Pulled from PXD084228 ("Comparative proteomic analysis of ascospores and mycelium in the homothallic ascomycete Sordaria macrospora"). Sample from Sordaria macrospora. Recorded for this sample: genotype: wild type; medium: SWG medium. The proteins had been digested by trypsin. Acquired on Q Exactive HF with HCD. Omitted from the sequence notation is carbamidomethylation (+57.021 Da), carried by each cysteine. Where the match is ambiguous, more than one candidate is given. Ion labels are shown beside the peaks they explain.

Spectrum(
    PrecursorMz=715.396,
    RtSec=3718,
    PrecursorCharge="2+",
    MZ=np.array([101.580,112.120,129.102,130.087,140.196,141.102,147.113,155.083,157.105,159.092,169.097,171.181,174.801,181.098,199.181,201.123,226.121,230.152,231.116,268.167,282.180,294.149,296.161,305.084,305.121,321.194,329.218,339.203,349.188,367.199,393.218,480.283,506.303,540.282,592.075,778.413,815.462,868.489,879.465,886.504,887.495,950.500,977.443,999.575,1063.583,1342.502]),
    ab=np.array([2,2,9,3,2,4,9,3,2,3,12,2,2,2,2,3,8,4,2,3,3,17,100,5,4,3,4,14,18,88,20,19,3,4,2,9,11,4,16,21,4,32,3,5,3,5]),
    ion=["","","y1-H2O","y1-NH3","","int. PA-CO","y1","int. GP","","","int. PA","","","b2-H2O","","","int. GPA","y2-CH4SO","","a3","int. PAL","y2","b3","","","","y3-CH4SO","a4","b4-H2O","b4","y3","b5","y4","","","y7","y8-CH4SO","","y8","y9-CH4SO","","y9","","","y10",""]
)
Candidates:
#1 [Formyl]-IGPALATGNTIVM[Oxidation]K [90%]
Modifications: formylation on the N-terminus and oxidation on M13 | Monoisotopic mass: 1428.7647 Da | Matched intensity: 87% | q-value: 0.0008 | Protein match: Aldehyde dehydrogenase (SMACR_08869, A0A8S8ZEQ2) | Organism: Sordaria macrospora